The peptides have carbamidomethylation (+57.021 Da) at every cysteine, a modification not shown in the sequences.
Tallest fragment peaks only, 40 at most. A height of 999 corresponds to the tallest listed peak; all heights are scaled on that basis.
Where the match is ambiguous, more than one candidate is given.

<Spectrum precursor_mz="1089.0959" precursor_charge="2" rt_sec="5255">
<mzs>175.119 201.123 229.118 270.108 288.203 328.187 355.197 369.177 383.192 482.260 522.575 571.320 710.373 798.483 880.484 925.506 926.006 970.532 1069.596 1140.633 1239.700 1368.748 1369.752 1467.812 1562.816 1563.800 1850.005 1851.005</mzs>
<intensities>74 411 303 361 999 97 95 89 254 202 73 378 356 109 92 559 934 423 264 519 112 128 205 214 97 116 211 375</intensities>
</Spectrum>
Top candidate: DIVPGDIVEVAVGDKVPADIR 50%; DIVPGDIVEVAVGDKVPADLR 50%
Precursor neutral mass: 2176.177 Da
Peak annotations, assuming the first:
mz,ion
288.203,y2
926.006,y18^2 M+1
925.506,y18^2
1140.633,y11
970.532,y9
201.123,a2
571.320,y5
1851.005,y18 M+1
270.108,internal PGD
710.373,b7
229.118,b2
1069.596,y10
383.192,internal PGDI
1467.812,y14
1850.005,y18
1369.752,y13 M+1
482.260,b5
1368.748,y13
1239.700,y12
798.483,y7
328.187,b3
369.177,internal VPGD
175.119,y1

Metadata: Species of origin: Mus musculus. Conditions of this sample: material: soleus muscle fiber sarcoplasm, laser-microdissected; extract: tryptic digest. The proteins underwent trypsin digestion. The data come from Q Exactive.